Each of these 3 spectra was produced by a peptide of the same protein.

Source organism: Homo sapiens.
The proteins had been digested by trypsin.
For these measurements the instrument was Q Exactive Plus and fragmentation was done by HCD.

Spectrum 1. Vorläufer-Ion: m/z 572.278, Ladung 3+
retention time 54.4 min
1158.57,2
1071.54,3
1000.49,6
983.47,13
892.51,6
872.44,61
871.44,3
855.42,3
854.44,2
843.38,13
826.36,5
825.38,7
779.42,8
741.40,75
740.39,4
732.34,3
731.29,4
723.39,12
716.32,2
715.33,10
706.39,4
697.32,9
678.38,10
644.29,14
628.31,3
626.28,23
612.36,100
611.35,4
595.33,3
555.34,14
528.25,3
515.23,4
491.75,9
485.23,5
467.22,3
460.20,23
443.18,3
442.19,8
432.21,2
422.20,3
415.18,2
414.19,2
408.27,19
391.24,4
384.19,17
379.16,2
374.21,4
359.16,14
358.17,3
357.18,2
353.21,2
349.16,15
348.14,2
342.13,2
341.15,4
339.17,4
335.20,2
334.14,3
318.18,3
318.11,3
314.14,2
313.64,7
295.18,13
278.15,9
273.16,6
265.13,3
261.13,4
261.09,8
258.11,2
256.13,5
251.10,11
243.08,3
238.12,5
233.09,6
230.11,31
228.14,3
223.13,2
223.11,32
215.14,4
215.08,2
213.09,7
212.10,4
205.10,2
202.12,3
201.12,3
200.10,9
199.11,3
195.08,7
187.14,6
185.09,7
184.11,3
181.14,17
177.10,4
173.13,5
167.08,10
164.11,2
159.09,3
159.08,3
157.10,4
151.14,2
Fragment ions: y1 +R[Label:13C(6)] at 181.14, y2 +N at 295.18, y3 +L at 408.27, y4 +F at 555.34, y5 +G at 612.36, y6 +E at 741.40, y7 +M at 872.44, y8 +Q at 1000.49, y9 +A at 1071.54, y10 +S at 1158.57, b2 +TQ at 230.11, b3 +E at 359.16, b4 +T at 460.20, b6 +PS at 644.29, b7 +A at 715.33, b8 +Q at 843.38, y1-17 at 164.11, y2-17 at 278.15, y3-17 at 391.24, y5-17 at 595.33, y6-18 at 723.39, y7-18 at 854.44, y7-17 at 855.42, y8-17 at 983.47, y8-18(2+) at 491.75, b2-18 at 212.10, b2-17 at 213.09, b3-18 at 341.15, b3-17 at 342.13, b4-18 at 442.19, b4-17 at 443.18, b6-18 at 626.28, b7-18 at 697.32, b8-18 at 825.38, b8-17 at 826.36, a2 at 202.12, a4 at 432.21, internal PS-28 at 157.10, internal SA at 159.08, internal PS-18 at 167.08, internal GF-28 at 177.10, internal PS at 185.09, internal TP at 199.11, internal AQ at 200.10, internal GF at 205.10, internal LN at 228.14, internal ME-28 at 233.09, internal PSA-18 at 238.12, internal ME-18 at 243.08, internal PSA at 256.13, internal QE at 258.11, internal ME at 261.09, internal MEG at 318.11, internal GFL at 318.18, internal EGF at 334.14, internal TPSA at 357.18, internal PSAQ at 384.19, internal ETPS at 415.18, internal PSAQM at 515.23
Possible peptides:
- TQETPSAQMEGFLNR[Label:13C(6)] (confidence 99%)

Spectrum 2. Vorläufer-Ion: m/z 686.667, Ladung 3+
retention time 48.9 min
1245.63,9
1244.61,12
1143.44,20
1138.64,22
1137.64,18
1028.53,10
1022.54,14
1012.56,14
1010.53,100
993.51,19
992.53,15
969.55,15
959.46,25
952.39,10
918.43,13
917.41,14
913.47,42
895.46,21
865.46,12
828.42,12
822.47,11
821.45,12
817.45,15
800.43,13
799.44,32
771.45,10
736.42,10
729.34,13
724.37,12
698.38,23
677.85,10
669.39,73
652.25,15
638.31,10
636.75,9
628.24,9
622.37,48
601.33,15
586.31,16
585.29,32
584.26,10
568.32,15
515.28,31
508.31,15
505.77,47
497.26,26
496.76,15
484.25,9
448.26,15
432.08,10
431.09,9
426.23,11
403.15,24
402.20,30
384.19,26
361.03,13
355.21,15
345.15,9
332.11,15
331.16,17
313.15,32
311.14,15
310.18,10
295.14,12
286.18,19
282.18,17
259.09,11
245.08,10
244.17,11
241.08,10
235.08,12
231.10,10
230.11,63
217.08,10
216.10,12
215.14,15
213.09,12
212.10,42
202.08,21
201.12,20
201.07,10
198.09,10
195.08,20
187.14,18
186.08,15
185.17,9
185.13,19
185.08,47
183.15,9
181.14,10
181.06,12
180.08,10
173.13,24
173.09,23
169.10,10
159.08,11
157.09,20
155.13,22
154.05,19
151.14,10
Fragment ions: y1 +K[Label:13C(6)15N(2)] at 155.13, y3 +AE at 355.21, y4 +E at 484.25, y5 +T at 585.29, y6 +L at 698.38, y7 +T at 799.44, y8 +N at 913.47, y9 +P at 1010.53, y9(2+) at 505.77, b2 +TQ at 230.11, b3 +T at 331.16, b4 +A at 402.20, b5 +I at 515.28, b6 +A at 586.31, b9 +SED at 917.41, y8-18 at 895.46, y9-18 at 992.53, y9-17 at 993.51, y9-18(2+) at 496.76, y9-17(2+) at 497.26, b2-18 at 212.10, b2-17 at 213.09, b3-18 at 313.15, b4-18 at 384.19, b6-18 at 568.32, internal TAI at 286.18, internal ASED at 403.15, internal PNTL at 426.23
Possible peptides:
- TQTAIASEDMPNTLTEAEK[Label:13C(6)15N(2)] (confidence 99%)

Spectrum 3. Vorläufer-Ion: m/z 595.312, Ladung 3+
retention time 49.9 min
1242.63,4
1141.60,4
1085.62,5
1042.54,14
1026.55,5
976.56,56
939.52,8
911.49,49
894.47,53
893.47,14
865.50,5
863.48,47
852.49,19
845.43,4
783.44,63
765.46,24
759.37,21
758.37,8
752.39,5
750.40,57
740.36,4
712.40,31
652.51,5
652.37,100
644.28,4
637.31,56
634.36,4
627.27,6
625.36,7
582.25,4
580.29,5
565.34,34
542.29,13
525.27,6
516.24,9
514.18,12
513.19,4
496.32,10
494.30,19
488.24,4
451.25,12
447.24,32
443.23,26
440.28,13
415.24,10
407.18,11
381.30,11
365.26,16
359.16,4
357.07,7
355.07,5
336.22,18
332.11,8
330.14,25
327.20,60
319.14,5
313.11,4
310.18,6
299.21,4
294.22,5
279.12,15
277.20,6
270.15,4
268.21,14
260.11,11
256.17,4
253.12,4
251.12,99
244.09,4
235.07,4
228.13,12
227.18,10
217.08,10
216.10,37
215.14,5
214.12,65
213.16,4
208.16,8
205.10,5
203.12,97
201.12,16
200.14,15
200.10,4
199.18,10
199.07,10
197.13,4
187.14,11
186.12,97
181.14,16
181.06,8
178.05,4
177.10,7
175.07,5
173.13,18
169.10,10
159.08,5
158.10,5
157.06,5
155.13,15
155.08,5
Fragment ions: y1 +R[Label:13C(6)] at 181.14, y2 +I at 294.22, y3 +A at 365.26, y4 +E at 494.30, y5 +A at 565.34, y6 +S at 652.37, y7 +L at 765.46, y8 +S at 852.49, y9 +S at 939.52, y10 +S at 1026.55, y12 +TD at 1242.63, b2 +SQ at 216.10, b3 +N at 330.14, b4 +I at 443.23, b5 +V at 542.29, b7 +TD at 758.37, y2-17 at 277.20, y6-18 at 634.36, b2-17 at 199.07, b3-17 at 313.11, b5-17 at 525.27, b7-18 at 740.36, internal NIV at 327.20, internal SAEA at 359.16
Possible peptides:
- SQNIVTDSSSLSAEAIR[Label:13C(6)] (confidence 99%)

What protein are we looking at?
Spectrin beta chain, non-erythrocytic 1 (SPTBN1, Q01082).